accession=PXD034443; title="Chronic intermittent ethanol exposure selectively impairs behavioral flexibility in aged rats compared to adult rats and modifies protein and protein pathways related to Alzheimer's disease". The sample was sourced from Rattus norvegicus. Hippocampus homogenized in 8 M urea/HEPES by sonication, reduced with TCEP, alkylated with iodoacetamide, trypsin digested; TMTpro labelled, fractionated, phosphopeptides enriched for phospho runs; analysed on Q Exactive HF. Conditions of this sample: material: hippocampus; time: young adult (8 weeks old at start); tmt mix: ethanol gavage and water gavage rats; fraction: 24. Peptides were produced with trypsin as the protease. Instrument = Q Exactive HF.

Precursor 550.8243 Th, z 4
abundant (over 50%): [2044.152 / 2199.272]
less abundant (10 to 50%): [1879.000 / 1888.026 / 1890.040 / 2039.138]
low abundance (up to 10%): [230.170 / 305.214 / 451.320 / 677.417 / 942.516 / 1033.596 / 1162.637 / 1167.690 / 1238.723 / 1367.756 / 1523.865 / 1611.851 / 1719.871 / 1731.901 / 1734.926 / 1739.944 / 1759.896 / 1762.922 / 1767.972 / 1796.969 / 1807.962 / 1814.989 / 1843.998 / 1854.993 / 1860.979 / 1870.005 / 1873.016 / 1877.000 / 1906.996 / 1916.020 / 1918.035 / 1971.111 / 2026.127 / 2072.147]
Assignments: {"451.320": "y1 +K(tmtpro)", "677.417": "y3 +PE", "1033.596": "y6 +AER", "1162.637": "y7 +E", "1167.690": "b5", "1238.723": "b6 +A", "1367.756": "b7 +E", "1523.865": "b8 +R", "305.214": "tag ion"}
Possible identities:
  (tmtpro)-TAK(tmtpro)EEAERPEK(tmtpro) (prob. 90%)
Formula: C77[13C]21H165N19[15N]6O30; Calculated mass: 2199.2681 Da; Bonds covered: 6 of 10; Protein's organism: Rattus norvegicus; Stretches of unproven order: T1-E4, P9-E10